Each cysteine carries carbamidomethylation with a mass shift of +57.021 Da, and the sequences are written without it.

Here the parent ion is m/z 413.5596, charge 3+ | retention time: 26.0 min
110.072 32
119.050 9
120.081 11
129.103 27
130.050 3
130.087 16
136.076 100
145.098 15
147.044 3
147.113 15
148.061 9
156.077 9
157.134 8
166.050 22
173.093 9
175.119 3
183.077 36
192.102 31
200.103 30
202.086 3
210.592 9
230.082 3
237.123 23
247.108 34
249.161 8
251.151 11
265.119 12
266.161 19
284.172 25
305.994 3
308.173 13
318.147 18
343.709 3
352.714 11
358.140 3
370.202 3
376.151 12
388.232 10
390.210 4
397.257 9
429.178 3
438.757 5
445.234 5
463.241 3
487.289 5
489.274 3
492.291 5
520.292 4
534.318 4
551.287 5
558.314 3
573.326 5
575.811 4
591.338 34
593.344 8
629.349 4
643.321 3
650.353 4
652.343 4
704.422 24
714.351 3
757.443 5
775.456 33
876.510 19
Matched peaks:
110.072 → immonium H
129.103 → y1-H2O
130.087 → y1-NH3
136.076 → immonium Y
145.098 → int. TA-CO
147.113 → y1
173.093 → int. TA
183.077 → b2-NH3
200.103 → b2
237.123 → int. YT-CO
247.108 → int. YT-H2O
251.151 → int. HL
265.119 → int. YT
266.161 → y2-H2O
284.172 → y2
308.173 → int. LGH
352.714 → y6^2
388.232 → y7^2
397.257 → y3
438.757 → y8^2
445.234 → int. GHLH
520.292 → y9^2
534.318 → y4
575.811 → y10-NH3^2
591.338 → y5
704.422 → y6
775.456 → y7
876.510 → y8
Peptide: AQYTALGHLHK 0.99
PTMs: none | Chemical formula: C56H87N17O15 | Backbone bonds with an ion: 9 of 10 | From protein: Nuclease SbcCD subunit D (sbcD, Q18AP4) | Taxon: Clostridioides difficile | Stretches of unproven order: A1-Q2

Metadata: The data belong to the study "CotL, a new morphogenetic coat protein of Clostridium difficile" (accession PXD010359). Organism(s): Clostridioides difficile 630. Sample details: strain: 630; material: spores; extract: total spore proteins, urea 8 M. Proteolysis was carried out with trypsin. Instrument and fragmentation method: Q Exactive HF, HCD.